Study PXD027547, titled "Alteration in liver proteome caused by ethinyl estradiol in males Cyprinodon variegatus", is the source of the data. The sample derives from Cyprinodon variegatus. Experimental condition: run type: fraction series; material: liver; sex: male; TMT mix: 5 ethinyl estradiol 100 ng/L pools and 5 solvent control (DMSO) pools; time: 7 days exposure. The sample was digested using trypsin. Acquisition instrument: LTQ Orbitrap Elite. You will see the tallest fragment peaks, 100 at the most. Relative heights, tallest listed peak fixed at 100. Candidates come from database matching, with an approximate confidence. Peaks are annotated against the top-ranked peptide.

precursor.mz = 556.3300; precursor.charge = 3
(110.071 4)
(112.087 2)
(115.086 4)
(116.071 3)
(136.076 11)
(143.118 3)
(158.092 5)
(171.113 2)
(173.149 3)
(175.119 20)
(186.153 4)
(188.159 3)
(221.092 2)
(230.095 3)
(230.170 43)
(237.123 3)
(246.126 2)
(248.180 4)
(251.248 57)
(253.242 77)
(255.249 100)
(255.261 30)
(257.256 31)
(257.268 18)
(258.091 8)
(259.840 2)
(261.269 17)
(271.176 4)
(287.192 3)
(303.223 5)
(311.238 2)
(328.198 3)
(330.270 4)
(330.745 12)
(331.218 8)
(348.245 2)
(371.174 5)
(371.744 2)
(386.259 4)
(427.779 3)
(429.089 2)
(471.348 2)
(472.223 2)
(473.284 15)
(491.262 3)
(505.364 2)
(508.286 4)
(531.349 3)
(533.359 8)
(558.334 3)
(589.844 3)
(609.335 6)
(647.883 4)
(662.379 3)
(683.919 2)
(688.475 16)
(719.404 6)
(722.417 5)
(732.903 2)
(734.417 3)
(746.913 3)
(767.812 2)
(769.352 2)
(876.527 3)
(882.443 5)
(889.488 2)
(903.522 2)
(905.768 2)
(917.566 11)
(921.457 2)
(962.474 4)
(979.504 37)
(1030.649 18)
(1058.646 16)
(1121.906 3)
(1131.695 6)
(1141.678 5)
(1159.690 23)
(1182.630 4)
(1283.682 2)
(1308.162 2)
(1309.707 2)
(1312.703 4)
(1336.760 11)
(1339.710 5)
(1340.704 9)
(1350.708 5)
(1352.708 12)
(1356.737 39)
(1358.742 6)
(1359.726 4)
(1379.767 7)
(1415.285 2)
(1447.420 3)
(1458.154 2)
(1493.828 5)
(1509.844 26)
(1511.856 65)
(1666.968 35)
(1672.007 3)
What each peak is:
* 112.087 = immonium R-NH3
* 136.076 = immonium Y
* 158.092 = y(1)-NH3
* 175.119 = y(1)
* 230.170 = whole tag
* 271.176 = y(2)-NH3
* 303.223 = a(1)
* 328.198 = y(3)-NH3
* 331.218 = b(1)
* 371.174 = PC(cam)I internal
* 472.223 = PC(cam)IT internal
* 473.284 = b(4)++
* 491.262 = y(4)-NH3
* 508.286 = y(4)
* 609.335 = y(5)
* 688.475 = b(2)
* 722.417 = y(6)
* 882.443 = y(7)
* 962.474 = y(8)-NH3
* 979.504 = y(8)
* 1030.649 = a(5)
* 1058.646 = b(5)
* 1131.695 = a(6)
* 1141.678 = b(6)-H2O
* 1159.690 = b(6)
* 1336.760 = y(9)
* 1379.767 = b(8)
* 1666.968 = prec
Interpretation: (tmt)-TK(tmt)PC(cam)ITYGLR (99%)
Modifications: a TMT 6/10/11-plex tag on the N-terminus, a TMT 6/10/11-plex tag on K2 and carbamidomethylation on C4
Formula: C69[13C]8H129N17[15N]2O19S
Intensity explained: 32%